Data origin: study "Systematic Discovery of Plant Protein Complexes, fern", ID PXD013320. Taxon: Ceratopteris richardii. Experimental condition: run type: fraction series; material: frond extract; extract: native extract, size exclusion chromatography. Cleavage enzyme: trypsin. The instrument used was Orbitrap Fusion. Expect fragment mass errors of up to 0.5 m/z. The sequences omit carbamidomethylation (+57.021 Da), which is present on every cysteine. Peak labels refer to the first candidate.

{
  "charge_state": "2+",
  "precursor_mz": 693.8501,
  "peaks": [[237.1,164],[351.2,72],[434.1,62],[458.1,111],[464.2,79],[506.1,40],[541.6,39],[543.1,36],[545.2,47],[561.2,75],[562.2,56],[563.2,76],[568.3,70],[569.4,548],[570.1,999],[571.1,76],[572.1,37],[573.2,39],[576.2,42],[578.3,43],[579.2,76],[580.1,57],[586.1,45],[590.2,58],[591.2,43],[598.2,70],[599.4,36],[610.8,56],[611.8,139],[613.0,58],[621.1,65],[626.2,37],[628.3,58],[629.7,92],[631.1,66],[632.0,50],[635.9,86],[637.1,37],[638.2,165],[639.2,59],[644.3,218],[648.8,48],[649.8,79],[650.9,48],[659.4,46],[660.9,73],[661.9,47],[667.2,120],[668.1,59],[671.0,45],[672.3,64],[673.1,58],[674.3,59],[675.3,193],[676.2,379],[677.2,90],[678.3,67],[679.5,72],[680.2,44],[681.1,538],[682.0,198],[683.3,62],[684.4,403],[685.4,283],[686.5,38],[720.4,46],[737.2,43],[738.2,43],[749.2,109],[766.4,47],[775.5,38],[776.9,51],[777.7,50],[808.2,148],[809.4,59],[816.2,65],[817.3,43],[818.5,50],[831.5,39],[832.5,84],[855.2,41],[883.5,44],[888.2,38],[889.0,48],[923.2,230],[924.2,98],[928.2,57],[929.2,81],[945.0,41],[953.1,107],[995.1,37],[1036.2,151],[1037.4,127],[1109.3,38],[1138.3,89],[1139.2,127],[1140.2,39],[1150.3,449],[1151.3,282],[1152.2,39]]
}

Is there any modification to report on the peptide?
Nope.

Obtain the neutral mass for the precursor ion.
That works out to 1385.686 Da: (m/z − 1.00728) × 2.

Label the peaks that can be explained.
237.1 → b2
458.1 → y3-NH3
464.2 → b4
561.2 → b5-H2O
579.2 → b5
621.1 → y4-NH3
638.2 → y4
639.2 → y4 M+1
644.3 → y10 2+
684.4 → parent-H2O 2+
737.2 → y5
749.2 → b7
808.2 → y6
809.4 → y6 M+1
923.2 → y7
924.2 → y7 M+1
1036.2 → y8
1037.4 → y8 M+1
1150.3 → y9
1151.3 → y9 M+1

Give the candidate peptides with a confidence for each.
VHNLDAVYNWR
Probability: 0.99

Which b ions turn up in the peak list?
b2, b4, b5 and b7.

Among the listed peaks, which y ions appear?
y4, y5, y6, y7, y8, y9 and y10.

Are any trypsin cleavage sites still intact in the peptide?
No, none.